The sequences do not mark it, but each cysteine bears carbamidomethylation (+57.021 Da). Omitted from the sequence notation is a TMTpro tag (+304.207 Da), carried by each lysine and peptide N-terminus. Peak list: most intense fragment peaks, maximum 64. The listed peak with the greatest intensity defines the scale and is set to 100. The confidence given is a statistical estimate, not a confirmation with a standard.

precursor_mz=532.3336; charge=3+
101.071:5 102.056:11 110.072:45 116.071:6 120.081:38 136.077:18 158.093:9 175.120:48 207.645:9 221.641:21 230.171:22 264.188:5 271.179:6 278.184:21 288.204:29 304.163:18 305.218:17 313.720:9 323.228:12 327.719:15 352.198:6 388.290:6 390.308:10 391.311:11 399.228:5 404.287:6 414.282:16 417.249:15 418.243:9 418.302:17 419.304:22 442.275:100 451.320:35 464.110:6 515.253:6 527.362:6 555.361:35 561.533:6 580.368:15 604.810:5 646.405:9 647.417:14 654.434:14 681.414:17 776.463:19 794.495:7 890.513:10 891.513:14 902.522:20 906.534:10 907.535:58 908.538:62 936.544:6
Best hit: HIVFLTEK
Confidence in the match: near certain, 99%
PTMs: only the fixed ones
Molecular formula: C63[13C]14H125N13[15N]4O18
Theoretical neutral mass: 1593.9740 Da
Precursor error: +3.1 ppm
Source protein: Protein TASOR (Tasor, Q69ZR9)
Location: 1389-1396
Measured neutral mass: 1593.979 Da
Order taken from the database: none
Marked peaks: {"102.056": "imm E", "110.072": "imm H", "120.081": "imm F", "221.641": "b1++", "278.184": "b2++", "305.218": "intact tag", "327.719": "b3++", "414.282": "a1", "442.275": "b1", "451.320": "y1", "527.362": "a2", "555.361": "b2", "580.368": "y2", "654.434": "b3", "681.414": "y3", "794.495": "y4"}

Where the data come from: Sample source (organism): Mus musculus. Sample conditions: material: medial prefrontal cortex. Digest: trypsin. Acquisition was done on Orbitrap Fusion Lumos.